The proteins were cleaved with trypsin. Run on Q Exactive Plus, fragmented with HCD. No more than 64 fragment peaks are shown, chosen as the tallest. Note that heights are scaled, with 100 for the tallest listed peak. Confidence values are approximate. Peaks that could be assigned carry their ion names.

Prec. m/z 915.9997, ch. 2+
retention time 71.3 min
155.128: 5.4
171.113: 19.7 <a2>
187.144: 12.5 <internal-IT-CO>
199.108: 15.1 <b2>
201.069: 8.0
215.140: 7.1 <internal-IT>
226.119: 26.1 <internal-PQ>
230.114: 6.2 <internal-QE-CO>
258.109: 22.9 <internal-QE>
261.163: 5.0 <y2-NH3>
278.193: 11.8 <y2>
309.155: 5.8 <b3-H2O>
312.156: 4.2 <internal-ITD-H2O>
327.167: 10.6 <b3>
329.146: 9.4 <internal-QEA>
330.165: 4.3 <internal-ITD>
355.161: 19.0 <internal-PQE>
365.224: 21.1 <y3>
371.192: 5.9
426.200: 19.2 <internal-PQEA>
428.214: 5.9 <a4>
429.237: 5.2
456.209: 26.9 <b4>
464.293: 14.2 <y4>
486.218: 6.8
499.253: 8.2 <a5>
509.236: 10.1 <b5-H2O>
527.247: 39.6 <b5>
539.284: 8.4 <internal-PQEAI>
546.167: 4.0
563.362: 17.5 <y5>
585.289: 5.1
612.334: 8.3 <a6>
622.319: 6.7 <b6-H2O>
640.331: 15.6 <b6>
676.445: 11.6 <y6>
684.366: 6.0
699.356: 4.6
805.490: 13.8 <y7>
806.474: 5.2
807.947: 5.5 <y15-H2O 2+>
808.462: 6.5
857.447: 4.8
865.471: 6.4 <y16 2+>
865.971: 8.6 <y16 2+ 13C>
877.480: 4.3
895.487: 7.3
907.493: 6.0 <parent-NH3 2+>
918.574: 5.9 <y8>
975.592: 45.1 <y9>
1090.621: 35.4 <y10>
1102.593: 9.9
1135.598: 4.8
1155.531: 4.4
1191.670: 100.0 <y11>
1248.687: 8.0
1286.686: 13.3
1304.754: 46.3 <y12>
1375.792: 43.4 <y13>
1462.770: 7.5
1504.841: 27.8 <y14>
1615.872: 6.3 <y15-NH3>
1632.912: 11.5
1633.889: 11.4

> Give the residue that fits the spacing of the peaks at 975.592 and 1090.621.
A difference of 115.029 is observed; it matches aspartate (D), residue mass 115.027.

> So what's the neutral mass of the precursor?
A neutral mass of 1829.985 Da follows from (m/z − 1.00728) × 2.

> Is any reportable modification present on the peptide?
Yes. Reportable: a heavy SILAC label on R17.

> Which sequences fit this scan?
TPQEAITDGLEIVVSPR(+6.02) [99%]

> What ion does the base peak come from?
m/z 1191.670: y11, the last 11 residues (TDGLEIVVSPR), charge 1+.

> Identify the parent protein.
E3 ubiquitin-protein ligase RING2 (RNF2, Q99496), residues 27 to 43.

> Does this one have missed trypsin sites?
Missed sites: 0.

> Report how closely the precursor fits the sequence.
The error is +1.0 ppm, given a calculated m/z of 915.9988.